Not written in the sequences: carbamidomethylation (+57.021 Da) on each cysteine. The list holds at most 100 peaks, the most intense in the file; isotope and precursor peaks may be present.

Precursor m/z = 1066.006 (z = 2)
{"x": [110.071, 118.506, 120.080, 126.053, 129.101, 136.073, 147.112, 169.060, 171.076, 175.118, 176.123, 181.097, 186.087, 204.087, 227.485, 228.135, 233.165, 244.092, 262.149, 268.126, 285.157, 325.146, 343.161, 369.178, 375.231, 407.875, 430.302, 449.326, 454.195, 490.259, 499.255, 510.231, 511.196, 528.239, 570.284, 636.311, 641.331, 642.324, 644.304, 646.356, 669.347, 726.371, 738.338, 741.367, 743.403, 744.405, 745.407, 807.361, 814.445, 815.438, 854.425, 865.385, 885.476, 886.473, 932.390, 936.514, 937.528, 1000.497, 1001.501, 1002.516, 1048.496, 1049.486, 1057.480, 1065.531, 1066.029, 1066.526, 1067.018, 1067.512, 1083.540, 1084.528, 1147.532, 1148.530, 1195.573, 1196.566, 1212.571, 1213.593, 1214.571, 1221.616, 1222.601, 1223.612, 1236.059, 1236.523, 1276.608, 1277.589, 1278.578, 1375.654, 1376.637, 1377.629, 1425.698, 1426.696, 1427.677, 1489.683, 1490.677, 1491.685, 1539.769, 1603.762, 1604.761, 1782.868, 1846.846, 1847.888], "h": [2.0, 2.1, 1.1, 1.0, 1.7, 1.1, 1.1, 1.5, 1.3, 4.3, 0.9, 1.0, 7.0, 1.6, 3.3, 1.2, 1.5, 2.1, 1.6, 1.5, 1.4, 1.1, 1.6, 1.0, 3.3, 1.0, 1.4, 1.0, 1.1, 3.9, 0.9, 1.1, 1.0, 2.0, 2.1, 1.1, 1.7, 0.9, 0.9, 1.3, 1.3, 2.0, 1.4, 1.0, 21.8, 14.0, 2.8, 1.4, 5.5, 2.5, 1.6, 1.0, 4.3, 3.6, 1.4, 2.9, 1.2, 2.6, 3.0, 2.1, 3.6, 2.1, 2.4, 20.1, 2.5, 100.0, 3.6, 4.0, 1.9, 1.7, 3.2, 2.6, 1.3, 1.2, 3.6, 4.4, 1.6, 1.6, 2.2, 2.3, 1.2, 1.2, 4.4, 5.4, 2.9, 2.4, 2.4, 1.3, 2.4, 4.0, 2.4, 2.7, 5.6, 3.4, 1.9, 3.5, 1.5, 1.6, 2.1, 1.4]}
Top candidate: GQVGGEIN(deam)VEM(ox)DAAPGVDLSR [85%]; alternatively GQVGGEINVEM(ox)DAAPGVDLSR isolated at M+1 [5%]
The extra dalton could be deamidation or an isotope peak.
PTMs: deamidation on N8 and oxidation on M11; Formula: C87H143N25O35S; Monoisotopic mass: 2129.9899 Da; Bond coverage: 16 of 20; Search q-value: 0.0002; Neutral mass: 2129.997 Da
Peaks accounted for under the best match: {"175.12": "y1", "262.15": "y2", "375.23": "y3", "490.26": "y4", "646.36": "y6", "743.40": "y7", "814.45": "y8", "885.48": "y9", "1000.50": "y10", "1147.53": "y11", "1276.61": "y12", "1375.65": "y13", "1490.68": "y14", "1603.76": "y15", "1846.85": "y18", "186.09": "b2", "285.16": "b3", "528.24": "b6", "641.33": "b7", "726.37": "y7-NH3", "1083.54": "y11-CH4SO", "1539.77": "y15-CH4SO", "169.06": "b2-NH3", "268.13": "b3-NH3", "325.15": "b4-NH3", "510.23": "b6-H2O", "738.34": "b8-H2O", "1057.48": "precursor-NH3 2+", "228.14": "int QV", "244.09": "int GGE", "343.16": "int VGGE", "369.18": "int PGVD", "176.12": "y1 M+1", "744.41": "y7 M+1", "745.41": "y7 M+2", "886.47": "y9 M+1", "1001.50": "y10 M+1", "1148.53": "y11 M+1", "1491.69": "y14 M+1", "1604.76": "y15 M+1"}

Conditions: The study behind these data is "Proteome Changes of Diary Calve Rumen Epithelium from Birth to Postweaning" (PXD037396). The material is from Bos taurus. Conditions of this sample: strain: Holstein; material: rumen epithelium. Peptides were produced with trypsin as the protease. Instrument: Q Exactive HF, HCD.